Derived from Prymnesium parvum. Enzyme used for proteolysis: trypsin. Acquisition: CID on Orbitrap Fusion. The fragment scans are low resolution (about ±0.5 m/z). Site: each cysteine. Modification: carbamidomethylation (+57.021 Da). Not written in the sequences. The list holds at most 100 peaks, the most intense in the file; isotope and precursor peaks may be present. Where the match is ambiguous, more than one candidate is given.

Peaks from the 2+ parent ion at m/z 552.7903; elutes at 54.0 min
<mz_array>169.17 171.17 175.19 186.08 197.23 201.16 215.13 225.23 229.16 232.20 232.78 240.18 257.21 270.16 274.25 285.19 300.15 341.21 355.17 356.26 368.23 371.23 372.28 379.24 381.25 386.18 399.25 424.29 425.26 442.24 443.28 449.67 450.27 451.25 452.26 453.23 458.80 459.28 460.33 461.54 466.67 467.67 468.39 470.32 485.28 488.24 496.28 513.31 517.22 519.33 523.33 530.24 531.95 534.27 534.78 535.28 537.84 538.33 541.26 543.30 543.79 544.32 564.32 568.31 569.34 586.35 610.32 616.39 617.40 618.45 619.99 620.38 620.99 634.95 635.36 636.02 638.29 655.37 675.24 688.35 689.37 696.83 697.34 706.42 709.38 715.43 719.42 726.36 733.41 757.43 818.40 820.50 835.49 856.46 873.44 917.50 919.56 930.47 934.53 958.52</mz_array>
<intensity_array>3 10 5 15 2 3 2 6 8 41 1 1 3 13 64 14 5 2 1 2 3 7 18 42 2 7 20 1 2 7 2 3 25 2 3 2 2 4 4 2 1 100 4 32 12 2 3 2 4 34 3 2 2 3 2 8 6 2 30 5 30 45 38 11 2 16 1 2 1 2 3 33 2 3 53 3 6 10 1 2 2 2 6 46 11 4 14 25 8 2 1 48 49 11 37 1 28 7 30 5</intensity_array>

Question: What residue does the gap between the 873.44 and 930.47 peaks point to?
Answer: The observed gap, 57.03, agrees with the residue mass of glycine (G), 57.02.

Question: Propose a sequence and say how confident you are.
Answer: AVVEAANAFGR 0.99

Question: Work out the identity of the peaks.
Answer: 171.17 is b2, 175.19 is y1, 232.20 is y2, 270.16 is b3, 371.23 is a4, 379.24 is y3, 399.25 is b4, 450.27 is y4, 451.25 is y4 13C, 452.26 is b5-H2O, 467.67 is y9++, 470.32 is b5, 513.31 is a6, 523.33 is b6-H2O, 541.26 is b6, 543.79 is prec-H2O++, 564.32 is y5, 635.36 is y6, 638.29 is b7-NH3, 655.37 is b7, 706.42 is y7, 709.38 is b8-NH3, 726.36 is b8, 835.49 is y8, 856.46 is b9-NH3, 873.44 is b9, 930.47 is b10, 934.53 is y9